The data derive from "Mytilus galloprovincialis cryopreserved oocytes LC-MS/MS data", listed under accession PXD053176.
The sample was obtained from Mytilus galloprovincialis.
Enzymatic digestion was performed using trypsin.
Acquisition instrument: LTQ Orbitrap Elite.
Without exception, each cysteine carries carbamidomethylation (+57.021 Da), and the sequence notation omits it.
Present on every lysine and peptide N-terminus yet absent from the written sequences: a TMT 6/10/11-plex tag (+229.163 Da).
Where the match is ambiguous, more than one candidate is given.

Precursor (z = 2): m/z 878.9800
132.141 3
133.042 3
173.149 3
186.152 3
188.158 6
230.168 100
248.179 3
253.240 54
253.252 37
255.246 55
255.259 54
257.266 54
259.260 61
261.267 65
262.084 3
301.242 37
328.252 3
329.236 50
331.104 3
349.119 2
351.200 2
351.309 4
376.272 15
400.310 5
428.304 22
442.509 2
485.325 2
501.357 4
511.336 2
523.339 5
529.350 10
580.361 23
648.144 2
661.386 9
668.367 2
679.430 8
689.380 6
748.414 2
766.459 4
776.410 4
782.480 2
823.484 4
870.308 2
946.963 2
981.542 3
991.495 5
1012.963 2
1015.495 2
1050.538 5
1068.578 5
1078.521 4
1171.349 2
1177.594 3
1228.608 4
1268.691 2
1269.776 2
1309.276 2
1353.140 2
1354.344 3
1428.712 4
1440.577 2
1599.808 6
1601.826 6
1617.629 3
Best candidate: VVTCSTGGSVGFK
Est. probability: 0.99
Molecular formula: C71[13C]8H131N17[15N]2O23S
Calculated mass: 1755.9595 Da
Backbone bonds with an ion: 11 of 12
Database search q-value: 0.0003
Protein match: Small subunit ribosomal protein S11 (MGAL_10B001974, A0A8B6DJG5)
Residues: 135-147
Neutral mass: 1755.945 Da
Assignments: 230.168 [cleaved tag]; 329.236 [b1+]; 301.242 [a1+]; 580.361 [y3+]; 428.304 [b2+]; 376.272 [y1+]; 529.350 [b3+]; 661.386 [a4+]; 679.430 [y4+]; 689.380 [b4+]; 523.339 [y2+]; 1068.578 [y9+]; 400.310 [a2+]; 991.495 [b8+]; 1050.538 [a9+]; 766.459 [y5+]; 1428.712 [y12+]; 1078.521 [b9+]; 776.410 [b5+]; 501.357 [a3+]; 823.484 [y6+]; 1228.608 [y10+]; 981.542 [y8+]; 133.042 [imm(C(cam))]; 1177.594 [b10+]; 748.414 [a5+]; 511.336 [b3-H2O+]